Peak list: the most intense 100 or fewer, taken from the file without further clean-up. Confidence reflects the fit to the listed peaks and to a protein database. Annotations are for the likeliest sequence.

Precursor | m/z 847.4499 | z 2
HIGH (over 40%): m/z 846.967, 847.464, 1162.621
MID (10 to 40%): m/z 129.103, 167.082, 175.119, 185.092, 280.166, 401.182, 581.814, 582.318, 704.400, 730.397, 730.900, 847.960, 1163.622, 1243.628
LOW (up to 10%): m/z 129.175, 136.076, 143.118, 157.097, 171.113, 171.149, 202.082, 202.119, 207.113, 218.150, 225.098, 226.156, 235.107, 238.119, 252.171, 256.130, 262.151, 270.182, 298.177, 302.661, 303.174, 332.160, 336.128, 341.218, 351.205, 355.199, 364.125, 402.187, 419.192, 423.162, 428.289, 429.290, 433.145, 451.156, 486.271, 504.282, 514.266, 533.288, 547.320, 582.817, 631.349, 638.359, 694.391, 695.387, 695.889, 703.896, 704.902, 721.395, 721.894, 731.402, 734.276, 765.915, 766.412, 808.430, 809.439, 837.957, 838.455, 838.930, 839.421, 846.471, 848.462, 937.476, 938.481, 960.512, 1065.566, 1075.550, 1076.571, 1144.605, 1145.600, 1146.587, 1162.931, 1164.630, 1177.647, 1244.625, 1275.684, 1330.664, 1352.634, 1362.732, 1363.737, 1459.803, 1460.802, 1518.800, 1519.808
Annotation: 175.119 [y1+], 262.151 [y2+], 547.320 [y5+], 694.391 [y6+], 808.430 [y7+], 937.476 [y8+], 1065.566 [y9+], 533.288 [y9++], 1162.621 [y10+], 581.814 [y10++], 638.359 [y11++], 1362.732 [y12+], 730.397 [y13++], 765.915 [y14++], 235.107 [b2+], 332.160 [b3+], 419.192 [b4+], 1144.605 [y10-H2O+], 1145.600 [y10-NH3+], 721.395 [y13-H2O++], 401.182 [b4-H2O+], 514.266 [b5-H2O+], 207.113 [a2+], 838.930 [prec-NH3++], 157.097 [int(PS-CO)], 167.082 [int(PS-H2O)], 185.092 [int(PS)], 226.156 [int(PK)], 238.119 [int(APS-H2O)], 256.130 [int(APS)], 280.166 [int(PSI-H2O)], 298.177 [int(PSI)], 355.199 [int(PKE)], 136.076 [Y immonium], 402.187 [b4-H2O+ M+1], 582.318 [y10++ M+1], 582.817 [y10++ M+2], 721.894 [y13-H2O++ M+1], 730.900 [y13++ M+1], 731.402 [y13++ M+2], 766.412 [y14++ M+1], 809.439 [y7+ M+1], 938.481 [y8+ M+1], 1163.622 [y10+ M+1], 1164.630 [y10+ M+2], 1363.737 [y12+ M+1]
Peptide: YAPSIPKENFTALSR (99%)
Modifications: none
Calculated mass: 1692.8835 Da
Error: +1.0 ppm
Bonds covered: 12 of 14
Source protein: Malate dehydrogenase, cytoplasmic (EmuJ_000417100, A0A068Y451)

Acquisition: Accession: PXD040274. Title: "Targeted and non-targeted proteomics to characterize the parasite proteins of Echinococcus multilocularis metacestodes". Sampled organism(s): Echinococcus multilocularis. Sample details: material: metacestode vesicle tissue; method: nanoLC C18, Q Exactive, data-dependent label-free. The digesting enzyme was trypsin. Fragmentation method: HCD.